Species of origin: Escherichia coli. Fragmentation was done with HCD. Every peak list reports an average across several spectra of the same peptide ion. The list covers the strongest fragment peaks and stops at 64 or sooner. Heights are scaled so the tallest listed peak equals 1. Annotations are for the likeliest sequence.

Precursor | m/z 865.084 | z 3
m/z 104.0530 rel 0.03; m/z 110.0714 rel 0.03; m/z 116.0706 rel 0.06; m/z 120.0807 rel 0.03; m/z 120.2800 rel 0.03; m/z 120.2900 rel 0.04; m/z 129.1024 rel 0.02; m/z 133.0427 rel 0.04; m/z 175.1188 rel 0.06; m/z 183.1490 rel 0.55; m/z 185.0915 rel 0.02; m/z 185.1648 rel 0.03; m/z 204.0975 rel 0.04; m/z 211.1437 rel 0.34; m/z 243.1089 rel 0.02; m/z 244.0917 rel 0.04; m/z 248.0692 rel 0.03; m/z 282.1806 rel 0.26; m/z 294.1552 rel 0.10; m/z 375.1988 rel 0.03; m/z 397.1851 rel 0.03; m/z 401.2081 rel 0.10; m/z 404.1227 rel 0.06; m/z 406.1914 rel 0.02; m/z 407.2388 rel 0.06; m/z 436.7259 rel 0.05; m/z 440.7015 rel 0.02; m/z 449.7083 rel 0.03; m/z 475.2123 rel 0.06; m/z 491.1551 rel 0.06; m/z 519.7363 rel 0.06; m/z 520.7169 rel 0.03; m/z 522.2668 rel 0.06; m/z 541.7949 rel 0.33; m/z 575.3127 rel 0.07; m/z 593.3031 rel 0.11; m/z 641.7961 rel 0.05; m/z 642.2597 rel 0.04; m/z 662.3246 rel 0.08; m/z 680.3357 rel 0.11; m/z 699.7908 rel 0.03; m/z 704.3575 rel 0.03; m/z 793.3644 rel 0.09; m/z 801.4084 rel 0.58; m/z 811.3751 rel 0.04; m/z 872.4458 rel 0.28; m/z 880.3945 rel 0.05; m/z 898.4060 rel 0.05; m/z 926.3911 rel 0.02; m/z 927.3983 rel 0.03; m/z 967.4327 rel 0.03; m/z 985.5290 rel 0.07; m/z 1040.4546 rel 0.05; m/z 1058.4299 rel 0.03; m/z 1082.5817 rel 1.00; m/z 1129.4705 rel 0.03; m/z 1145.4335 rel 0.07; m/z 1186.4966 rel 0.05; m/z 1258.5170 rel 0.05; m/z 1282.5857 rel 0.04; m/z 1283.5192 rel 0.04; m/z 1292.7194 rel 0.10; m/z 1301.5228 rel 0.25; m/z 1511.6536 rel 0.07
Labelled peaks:
104.0530,M immonium
110.0714,H immonium
129.1024,a1
133.0427,C(cam) immonium
175.1188,y1
183.1490,internal PI-CO
211.1437,internal PI
244.0917,internal AGD
248.0692,internal SC[+57.0215]
282.1806,internal PLA
294.1552,b2
375.1988,y3
397.1851,b7-H2O++
401.2081,y7++
404.1227,internal C[+57.0215]AGD
406.1914,b7++
407.2388,b3
436.7259,y8++
440.7015,b8-H2O++
449.7083,b8++
520.7169,b9-H2O++
522.2668,b4
541.7949,y10++
575.3127,y5
593.3031,b5
642.2597,b12-H2O++
662.3246,b6-H2O
680.3357,b6
699.7908,b13++
704.3575,y6
793.3644,b7-H2O
801.4084,y7
811.3751,b7
872.4458,y8
880.3945,b8-H2O
898.4060,b8
985.5290,y9
1058.4299,b9
1082.5817,y10
1129.4705,b10
1186.4966,b11
1283.5192,b12-H2O
1292.7194,y12
1301.5228,b12
1511.6536,b14
Best candidate: [+43.0058]-IHLDASMSC[+57.0215]AGDPIPLAPETVAER - 0.99
Elemental formula: C109H177N31O38S2; Theoretical neutral mass: 2592.2312 Da; Intensity explained: 88%; Bonds covered: 20 of 23; Protein match: D-tagatose-1,6-bisphosphate aldolase subunit GatZ (gatZ, P0C8J8); Position in protein: 121-144; Stretches of unproven order: I1-H2, T20-V21, A22-E23